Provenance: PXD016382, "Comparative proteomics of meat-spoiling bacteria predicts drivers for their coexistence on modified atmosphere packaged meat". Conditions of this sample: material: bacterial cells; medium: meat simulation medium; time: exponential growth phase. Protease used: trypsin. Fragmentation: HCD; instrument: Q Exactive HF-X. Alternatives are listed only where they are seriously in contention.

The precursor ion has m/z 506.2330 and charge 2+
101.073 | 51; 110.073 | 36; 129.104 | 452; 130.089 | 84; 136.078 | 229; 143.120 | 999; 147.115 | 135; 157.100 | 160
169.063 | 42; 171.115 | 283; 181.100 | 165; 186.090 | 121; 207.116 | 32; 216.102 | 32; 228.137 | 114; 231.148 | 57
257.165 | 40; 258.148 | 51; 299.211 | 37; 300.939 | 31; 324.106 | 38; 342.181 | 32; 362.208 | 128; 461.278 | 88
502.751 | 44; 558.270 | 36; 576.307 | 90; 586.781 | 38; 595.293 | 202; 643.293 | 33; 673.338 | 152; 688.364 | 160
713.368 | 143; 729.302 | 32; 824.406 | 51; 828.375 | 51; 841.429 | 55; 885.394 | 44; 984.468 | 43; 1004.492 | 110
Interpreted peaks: 130.089 y1-NH3, 136.078 imm(Y), 147.115 y1, 324.106 b2, 688.364 y6
Best match: YC[Carbamidomethyl]PSIEDK, probability 85%
Modified residues: carbamidomethylation on C2 | Precursor mass error: +13.4 ppm | Explained intensity: 14% | Bond coverage: 2 of 7 | Neutral mass: 1010.451 Da | Order not fixed by the main ion series: Y1-C2, P3-D7